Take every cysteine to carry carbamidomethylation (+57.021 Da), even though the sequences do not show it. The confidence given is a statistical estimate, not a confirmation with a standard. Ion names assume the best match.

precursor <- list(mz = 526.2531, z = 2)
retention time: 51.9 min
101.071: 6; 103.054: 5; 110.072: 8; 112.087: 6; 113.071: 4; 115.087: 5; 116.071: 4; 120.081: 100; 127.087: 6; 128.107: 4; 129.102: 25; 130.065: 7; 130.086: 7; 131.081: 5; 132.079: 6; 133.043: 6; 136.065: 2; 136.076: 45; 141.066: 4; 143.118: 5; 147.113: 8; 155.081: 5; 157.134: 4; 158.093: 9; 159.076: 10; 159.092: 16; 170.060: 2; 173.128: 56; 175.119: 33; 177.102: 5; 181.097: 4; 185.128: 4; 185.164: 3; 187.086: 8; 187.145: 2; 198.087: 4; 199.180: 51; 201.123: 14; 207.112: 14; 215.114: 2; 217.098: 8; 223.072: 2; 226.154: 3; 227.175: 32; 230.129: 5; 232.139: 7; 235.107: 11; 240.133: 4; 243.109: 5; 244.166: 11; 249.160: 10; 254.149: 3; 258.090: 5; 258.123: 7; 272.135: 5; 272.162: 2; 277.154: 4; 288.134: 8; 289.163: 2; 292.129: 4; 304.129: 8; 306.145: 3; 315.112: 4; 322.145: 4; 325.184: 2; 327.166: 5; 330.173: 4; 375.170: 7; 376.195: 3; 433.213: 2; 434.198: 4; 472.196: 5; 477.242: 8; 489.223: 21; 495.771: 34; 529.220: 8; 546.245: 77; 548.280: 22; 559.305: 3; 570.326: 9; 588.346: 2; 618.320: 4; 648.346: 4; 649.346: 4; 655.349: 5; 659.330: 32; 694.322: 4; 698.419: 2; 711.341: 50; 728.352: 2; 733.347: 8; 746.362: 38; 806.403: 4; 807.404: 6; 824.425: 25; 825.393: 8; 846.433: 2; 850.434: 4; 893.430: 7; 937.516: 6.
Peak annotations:
- 112.087: immonium R-NH3
- 120.081: immonium F
- 131.081: a2
- 133.043: immonium C(cam)
- 141.066: b2-H2O
- 158.093: y1-NH3
- 159.076: b2
- 175.119: y1
- 215.114: y2-NH3
- 232.139: y2
- 288.134: b3-H2O
- 306.145: b3
- 315.112: internal GPC
- 375.170: b4-H2O
- 472.196: y4-NH3
- 489.223: y4
- 529.220: y5-NH3
- 546.245: y5
- 659.330: y6
- 728.352: y7-H2O
- 746.362: y7
- 893.430: y8
Suggested sequence: ASFSLGPCGR
Match confidence: 0.99
PTMs: only the fixed ones | Molecular formula: C44H70N14O14S | Calculated mass: 1050.4917 Da | Precursor mass error: -0.0 ppm | Backbone bonds with an ion: 7 of 9 | Source protein: Azurocidin (AZU1, P20160) | Location: 215-224 | Measured neutral mass: 1050.492 Da | Specificity: one end was not made by the enzyme | Residues whose order the peaks leave open: A1-S2, P7-C8

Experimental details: Species in the dataset: Mycobacterium tuberculosis and Homo sapiens. Recorded for this sample: extract: FASP tryptic digest. Digestion: trypsin. Instrument: Q Exactive; fragmentation: HCD.